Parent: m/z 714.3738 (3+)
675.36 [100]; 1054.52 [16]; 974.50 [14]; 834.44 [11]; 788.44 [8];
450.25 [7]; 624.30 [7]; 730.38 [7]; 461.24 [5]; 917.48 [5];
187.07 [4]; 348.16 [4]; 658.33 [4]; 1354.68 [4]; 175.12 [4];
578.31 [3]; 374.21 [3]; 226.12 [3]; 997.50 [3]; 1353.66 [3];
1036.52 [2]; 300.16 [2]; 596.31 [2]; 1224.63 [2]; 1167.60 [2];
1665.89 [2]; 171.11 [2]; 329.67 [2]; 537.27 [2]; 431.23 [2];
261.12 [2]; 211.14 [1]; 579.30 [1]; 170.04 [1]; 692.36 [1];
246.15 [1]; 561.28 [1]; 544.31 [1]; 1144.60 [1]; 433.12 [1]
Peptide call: SPYLYPLYGLGEIPQGFAR 99%
Monoisotopic mass: 2140.0993 Da | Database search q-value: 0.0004 | From protein: Rab GDP dissociation inhibitor (NEMVEDRAFT_v1g163393, A7RW44) | Residues: 225-243 | Taxon: Nematostella vectensis | Residues whose order the peaks leave open: S1-Y3, P6-L7, G16-F17
Peak identities:
675.36 [100] y6; 1054.52 [16] b9; 974.50 [14] y9; 834.44 [11] b7; 788.44 [8] y7;
450.25 [7] y4; 624.30 [7] b5; 730.38 [7] unassigned; 461.24 [5] b4; 917.48 [5] y8;
187.07 [4] internal-GE; 348.16 [4] b3; 658.33 [4] y6-NH3; 1354.68 [4] unassigned; 175.12 [4] y1;
578.31 [3] y5; 374.21 [3] internal-PYL; 226.12 [3] internal-PQ; 997.50 [3] b8; 1353.66 [3] b12;
1036.52 [2] b9-H2O; 300.16 [2] internal-LGE; 596.31 [2] a5; 1224.63 [2] b11; 1167.60 [2] b10;
1665.89 [2] unassigned; 171.11 [2] internal-GL; 329.67 [2] y6-NH3++; 537.27 [2] internal-PYLY; 431.23 [2] internal-PLYG;
261.12 [2] internal-PY; 211.14 [1] internal-PL; 579.30 [1] unassigned; 170.04 [1] unassigned; 692.36 [1] unassigned;
246.15 [1] y2; 561.28 [1] y5-NH3; 544.31 [1] internal-PLYGL; 1144.60 [1] y11; 433.12 [1] unassigned

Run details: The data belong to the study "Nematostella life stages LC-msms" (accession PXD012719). Sample organism: Nematostella vectensis. Protease: trypsin. The measurements were made on Q Exactive. Charge deconvolution was applied to those fragments whose charge was readable.